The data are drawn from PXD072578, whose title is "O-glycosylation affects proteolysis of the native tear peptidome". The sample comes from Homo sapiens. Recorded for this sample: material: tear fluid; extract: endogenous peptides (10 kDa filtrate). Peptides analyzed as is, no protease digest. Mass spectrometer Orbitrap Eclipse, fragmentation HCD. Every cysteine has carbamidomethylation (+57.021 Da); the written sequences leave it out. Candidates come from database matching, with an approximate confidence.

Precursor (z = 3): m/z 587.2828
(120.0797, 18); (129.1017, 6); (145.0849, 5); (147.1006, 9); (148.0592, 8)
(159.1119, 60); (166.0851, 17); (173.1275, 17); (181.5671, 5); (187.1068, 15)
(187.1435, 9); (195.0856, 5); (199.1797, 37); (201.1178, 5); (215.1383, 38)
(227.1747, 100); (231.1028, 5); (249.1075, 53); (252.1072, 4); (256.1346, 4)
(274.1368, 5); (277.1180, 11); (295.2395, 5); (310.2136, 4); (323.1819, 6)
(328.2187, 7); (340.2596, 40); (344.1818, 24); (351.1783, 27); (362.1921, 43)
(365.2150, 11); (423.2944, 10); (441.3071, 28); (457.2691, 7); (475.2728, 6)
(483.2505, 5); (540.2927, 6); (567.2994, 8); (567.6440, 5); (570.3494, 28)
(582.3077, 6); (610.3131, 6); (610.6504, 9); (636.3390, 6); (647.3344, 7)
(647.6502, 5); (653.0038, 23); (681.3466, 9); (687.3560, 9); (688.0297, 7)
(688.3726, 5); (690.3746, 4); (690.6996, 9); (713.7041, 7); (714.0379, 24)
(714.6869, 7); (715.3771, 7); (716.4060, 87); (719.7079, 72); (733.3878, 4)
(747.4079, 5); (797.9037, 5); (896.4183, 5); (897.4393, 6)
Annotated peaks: 351.1783 = b4, 120.0797 = Imm-F, 166.0851 = y1, 277.1180 = y2-H2O, 681.3466 = b14-NH3 2+, 323.1819 = a4, 483.2505 = b10 2+, 195.0856 = b2, 252.1072 = b3, 690.3746 = b8
ID: HGGVPGGKQFIENGSEF, fairly high, 90%
Theoretical neutral mass: 1758.8325 Da
Mass error: -3.4 ppm
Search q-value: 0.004
Protein match: Extracellular glycoprotein lacritin (LACRT, Q9GZZ8)
Taxon: Homo sapiens
Neutral mass: 1758.827 Da
Stretches of unproven order: H1-G2, P5-K8, Q9-F10, I11-E16